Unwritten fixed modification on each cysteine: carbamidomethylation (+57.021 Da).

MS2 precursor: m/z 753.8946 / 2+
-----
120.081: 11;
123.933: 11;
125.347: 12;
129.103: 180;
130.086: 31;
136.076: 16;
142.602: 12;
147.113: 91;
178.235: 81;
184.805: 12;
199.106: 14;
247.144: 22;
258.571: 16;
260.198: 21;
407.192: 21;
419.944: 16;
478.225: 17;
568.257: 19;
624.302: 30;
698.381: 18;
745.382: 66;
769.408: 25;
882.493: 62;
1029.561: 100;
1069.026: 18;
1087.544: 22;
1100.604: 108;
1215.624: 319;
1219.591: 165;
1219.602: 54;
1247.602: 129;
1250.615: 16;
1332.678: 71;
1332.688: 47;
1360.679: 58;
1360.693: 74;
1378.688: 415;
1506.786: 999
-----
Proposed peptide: KYDAFLASESLIK and a sodium ion in place of a proton (+21.982 Da), position not fixed by the fragments (confidence 90%)
Neutral mass: 1505.775 Da
Matched peaks: {"imm. F": 120.081, "y1-H2O+": 129.103, "y1-NH3+": 130.086, "imm. Y": 136.076, "y1+": 147.113, "y2+": 260.198, "b3+": 407.192, "b11++": 624.302, "precursor-NH3++": 745.382, "y7+": 769.408, "y8+": 882.493, "y9+": 1029.561, "y10+": 1100.604, "y11+": 1215.624, "a11+": 1219.602, "b11+": 1247.602, "a12+": 1332.688, "b12+": 1360.679, "y12+": 1378.688, "precursor+": 1506.786}

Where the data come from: Species in the dataset: Spodoptera frugiperda and Trichoplusia ni. Conditions of this sample: strain: High Five; material: cells; extract: tryptic peptides, high pH reversed-phase prefractionated; method: MaxQuant Andromeda peak list, HCD FTMS. Digestion was done with trypsin. Fragment peaks have been charge-reduced to 1+ wherever their charge could be determined.